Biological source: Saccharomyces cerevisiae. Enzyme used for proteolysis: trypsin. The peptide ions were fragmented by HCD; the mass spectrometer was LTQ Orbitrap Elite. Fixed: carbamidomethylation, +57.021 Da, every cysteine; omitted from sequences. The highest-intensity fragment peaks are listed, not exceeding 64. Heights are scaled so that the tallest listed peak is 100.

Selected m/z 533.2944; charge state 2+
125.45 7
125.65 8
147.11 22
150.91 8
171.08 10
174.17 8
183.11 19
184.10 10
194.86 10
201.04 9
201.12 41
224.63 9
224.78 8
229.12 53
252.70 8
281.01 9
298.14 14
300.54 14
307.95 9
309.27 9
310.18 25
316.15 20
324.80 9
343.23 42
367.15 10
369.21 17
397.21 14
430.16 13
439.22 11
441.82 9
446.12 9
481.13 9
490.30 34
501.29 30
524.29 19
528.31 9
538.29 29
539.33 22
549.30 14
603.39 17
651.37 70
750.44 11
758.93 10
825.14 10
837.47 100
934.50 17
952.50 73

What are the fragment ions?
147.11 (y1) | 201.12 (a2) | 229.12 (b2) | 298.14 (b3-H2O) | 310.18 (y2) | 316.15 (b3) | 397.21 (b4-H2O) | 524.29 (prec-H2O 2+) | 528.31 (b5) | 538.29 (y3) | 651.37 (y4) | 750.44 (y5) | 837.47 (y6) | 952.50 (y7)

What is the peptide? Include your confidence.
LDSVLK(+100.02)YK (0.99)

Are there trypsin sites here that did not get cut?
Count: 0.

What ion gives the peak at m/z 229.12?
The peak at m/z 229.12 is b2: the first 2 residues (LD), charge 1+.

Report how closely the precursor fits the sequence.
Against the calculated m/z of 533.2950, the error is -1.1 ppm.